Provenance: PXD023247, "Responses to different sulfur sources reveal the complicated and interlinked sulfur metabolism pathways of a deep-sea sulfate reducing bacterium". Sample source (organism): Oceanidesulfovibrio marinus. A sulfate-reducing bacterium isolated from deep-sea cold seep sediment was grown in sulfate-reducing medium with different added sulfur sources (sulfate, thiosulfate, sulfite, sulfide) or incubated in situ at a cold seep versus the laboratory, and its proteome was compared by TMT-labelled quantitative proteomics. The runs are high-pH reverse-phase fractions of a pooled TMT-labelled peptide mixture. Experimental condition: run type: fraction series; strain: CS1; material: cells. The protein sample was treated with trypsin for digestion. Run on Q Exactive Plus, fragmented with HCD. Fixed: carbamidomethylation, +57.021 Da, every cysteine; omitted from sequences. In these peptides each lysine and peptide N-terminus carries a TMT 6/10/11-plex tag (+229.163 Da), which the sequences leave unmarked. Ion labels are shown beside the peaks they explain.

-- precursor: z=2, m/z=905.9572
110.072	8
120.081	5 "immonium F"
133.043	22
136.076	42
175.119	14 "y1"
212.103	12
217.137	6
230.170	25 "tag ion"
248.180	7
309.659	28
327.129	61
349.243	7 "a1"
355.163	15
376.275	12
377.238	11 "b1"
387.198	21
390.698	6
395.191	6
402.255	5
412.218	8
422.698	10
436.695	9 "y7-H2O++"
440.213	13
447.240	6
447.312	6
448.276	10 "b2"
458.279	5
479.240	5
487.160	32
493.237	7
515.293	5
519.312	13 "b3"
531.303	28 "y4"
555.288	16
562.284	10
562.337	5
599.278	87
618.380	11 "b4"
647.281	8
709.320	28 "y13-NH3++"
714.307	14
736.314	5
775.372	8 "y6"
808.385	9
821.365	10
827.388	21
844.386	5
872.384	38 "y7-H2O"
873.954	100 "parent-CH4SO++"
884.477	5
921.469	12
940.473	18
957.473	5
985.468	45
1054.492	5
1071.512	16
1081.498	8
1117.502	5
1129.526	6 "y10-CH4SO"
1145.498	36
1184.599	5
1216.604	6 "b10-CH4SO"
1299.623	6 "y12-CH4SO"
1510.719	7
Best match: FAAVGM[Oxidation]VDEDLGWR (confidence 99%)
Modified residues: oxidation on M6
Error: +4.2 ppm
Intensity explained: 32%
Cleavages seen: 7 of 13